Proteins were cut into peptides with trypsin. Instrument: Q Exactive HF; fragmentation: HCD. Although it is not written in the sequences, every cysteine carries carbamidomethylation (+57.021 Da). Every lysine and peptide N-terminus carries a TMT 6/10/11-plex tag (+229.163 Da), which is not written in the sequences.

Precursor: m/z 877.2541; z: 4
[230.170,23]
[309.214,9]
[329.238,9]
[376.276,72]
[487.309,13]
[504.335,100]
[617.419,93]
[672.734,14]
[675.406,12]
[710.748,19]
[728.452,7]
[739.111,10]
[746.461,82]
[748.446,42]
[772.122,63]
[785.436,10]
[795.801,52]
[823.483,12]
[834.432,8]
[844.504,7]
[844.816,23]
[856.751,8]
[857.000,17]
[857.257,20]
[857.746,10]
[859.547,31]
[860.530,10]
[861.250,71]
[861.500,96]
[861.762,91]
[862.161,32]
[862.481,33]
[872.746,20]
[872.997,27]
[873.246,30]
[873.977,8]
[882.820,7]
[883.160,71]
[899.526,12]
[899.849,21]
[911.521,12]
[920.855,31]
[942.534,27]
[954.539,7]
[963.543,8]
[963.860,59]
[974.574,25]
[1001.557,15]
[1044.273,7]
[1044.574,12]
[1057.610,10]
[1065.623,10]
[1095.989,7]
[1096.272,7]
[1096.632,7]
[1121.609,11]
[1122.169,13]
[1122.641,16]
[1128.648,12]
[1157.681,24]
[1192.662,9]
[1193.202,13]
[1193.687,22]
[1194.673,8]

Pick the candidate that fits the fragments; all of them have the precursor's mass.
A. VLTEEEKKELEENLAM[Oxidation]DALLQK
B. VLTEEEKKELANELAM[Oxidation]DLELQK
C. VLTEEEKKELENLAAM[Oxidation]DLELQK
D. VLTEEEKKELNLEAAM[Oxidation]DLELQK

C.

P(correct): 99%
Peak labels: cleaved tag at 230.170, y_3(2+) at 309.214, b_1 at 329.238, y_1 at 376.276, y_2-NH3 at 487.309, y_2 at 504.335, y_3 at 617.419, b_11(3+) at 672.734, b_12(3+) at 710.748, y_4-H2O at 728.452, y_4 at 746.461, b_13(3+) at 748.446, b_14(3+) at 772.122, b_15(3+) at 795.801, b_16(3+) at 844.816, y_5 at 859.547, precursor-CH4SO(4+) at 861.250, precursor-CH4SO(4+) isotope at 861.500, precursor-H2O(4+) at 872.746, precursor-NH3(4+) at 872.997, precursor-NH3(4+) isotope at 873.246, b_17(3+) at 883.160, b_18(3+) at 920.855, b_19(3+) at 963.860, y_6 at 974.574, b_20(3+) at 1001.557, y_7-CH4SO at 1057.610, b_12(2+) at 1065.623, y_7 at 1121.609, b_13(2+) at 1122.169, y_8-CH4SO at 1128.648, b_14(2+) at 1157.681, y_8 at 1192.662, b_15(2+) at 1193.202